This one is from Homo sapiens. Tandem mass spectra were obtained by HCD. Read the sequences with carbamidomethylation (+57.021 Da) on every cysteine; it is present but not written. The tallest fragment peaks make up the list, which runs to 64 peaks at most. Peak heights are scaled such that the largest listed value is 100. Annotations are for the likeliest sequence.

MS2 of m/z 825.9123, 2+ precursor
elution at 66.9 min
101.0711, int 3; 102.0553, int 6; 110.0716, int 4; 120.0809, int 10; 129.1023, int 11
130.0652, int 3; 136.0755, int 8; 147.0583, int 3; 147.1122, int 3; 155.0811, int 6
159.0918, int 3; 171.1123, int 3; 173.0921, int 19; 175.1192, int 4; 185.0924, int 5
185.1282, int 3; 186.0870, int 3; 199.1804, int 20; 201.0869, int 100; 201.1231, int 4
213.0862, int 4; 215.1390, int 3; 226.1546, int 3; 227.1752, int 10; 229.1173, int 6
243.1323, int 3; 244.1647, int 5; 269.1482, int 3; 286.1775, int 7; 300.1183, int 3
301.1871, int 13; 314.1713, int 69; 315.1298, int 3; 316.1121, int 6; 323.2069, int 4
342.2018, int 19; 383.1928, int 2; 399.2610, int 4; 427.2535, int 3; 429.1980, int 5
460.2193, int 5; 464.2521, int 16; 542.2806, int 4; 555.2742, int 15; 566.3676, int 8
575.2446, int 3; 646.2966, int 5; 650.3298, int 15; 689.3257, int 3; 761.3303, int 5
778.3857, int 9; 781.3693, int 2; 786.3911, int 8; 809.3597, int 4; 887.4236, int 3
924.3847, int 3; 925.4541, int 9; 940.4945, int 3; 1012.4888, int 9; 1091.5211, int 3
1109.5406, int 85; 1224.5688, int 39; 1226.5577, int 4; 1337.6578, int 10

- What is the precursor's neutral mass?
  Result 1649.810 Da; calc: (m/z − 1.00728) × 2.

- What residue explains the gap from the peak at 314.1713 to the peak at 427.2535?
  gap=113.0822; residue=leucine or isoleucine (L/I); residue mass=113.0841

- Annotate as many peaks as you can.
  [(201.0869, "b2"), (1109.5406, "y9"), (314.1713, "b3"), (1224.5688, "y10"), (199.1804, "int LI-CO"), (173.0921, "a2"), (342.2018, "int LID"), (464.2521, "y4"), (555.2742, "y9++"), (650.3298, "y5"), (301.1871, "y3"), (129.1023, "y1-H2O"), (120.0809, "immonium F"), (1337.6578, "y11"), (227.1752, "int LI"), (1012.4888, "y8"), (925.4541, "y7"), (778.3857, "y6"), (136.0755, "immonium Y"), (286.1775, "a3"), (102.0553, "immonium E"), (229.1173, "int ID"), (155.0811, "int GP"), (460.2193, "int PSFQ"), (244.1647, "y2"), (646.2966, "int PSFQW"), (185.0924, "int PS"), (399.2610, "a4"), (201.1231, "int ID-CO"), (542.2806, "b5"), (809.3597, "int PSFQWY"), (213.0862, "int DP"), (101.0711, "immonium Q"), (427.2535, "b4"), (1091.5211, "y9-H2O"), (300.1183, "int DPS"), (147.1122, "y1"), (215.1390, "int EL-CO"), (159.0918, "immonium W"), (226.1546, "y2-H2O"), (243.1323, "int EL")]

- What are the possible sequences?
  AELIDPSFQWYGPK [99%]

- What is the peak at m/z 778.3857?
  The ion y6 gives the peak at m/z 778.3857; it corresponds to the last 6 residues (QWYGPK), charge 1+.